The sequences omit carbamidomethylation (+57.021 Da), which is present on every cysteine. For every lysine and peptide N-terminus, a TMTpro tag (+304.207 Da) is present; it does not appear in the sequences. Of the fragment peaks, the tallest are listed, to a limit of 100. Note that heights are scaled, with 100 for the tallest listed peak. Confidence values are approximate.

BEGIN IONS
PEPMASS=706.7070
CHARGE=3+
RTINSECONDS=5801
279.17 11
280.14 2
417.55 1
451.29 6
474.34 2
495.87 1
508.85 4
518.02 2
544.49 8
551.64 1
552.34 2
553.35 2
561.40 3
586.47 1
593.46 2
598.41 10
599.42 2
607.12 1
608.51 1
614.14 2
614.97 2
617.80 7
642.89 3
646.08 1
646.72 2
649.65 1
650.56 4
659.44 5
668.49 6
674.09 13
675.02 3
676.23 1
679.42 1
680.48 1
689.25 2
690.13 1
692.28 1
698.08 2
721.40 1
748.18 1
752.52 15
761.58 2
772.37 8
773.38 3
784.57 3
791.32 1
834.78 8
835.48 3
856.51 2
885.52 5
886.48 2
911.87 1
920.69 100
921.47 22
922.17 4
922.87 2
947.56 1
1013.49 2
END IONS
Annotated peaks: b14++ = 920.69, b10++ = 674.09, y2 = 279.17, b8-H2O++ = 544.49, y6 = 772.37, y7 = 885.52, y6 isotope = 773.38, y11++ = 642.89, b8++ = 553.35, b13++ = 856.51, y7 isotope = 886.48
Top candidate: MIGDILSAQLPHMQPY
Confidence: firm, 99%
Theoretical neutral mass: 2117.0974 Da
Mass error: +0.8 ppm
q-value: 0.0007
Protein: Intersectin-1 (ITSN1, Q15811)
Residues: 1314-1329
Species: Homo sapiens
Observed mass: 2117.099 Da
Peptide ends: one end was not made by the enzyme

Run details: The sample was taken from Homo sapiens. Experimental condition: material: retina (macular punch inferior to fovea); mixed in multiplex: post-mortem interval 12 h and 18 h, 7 donors; fraction: high pH fraction 32% acetonitrile. Digestion was done with trypsin. Fragment spectra were generated by CID and measured on Orbitrap Eclipse. MS2 resolution: low (0.5 m/z tolerance).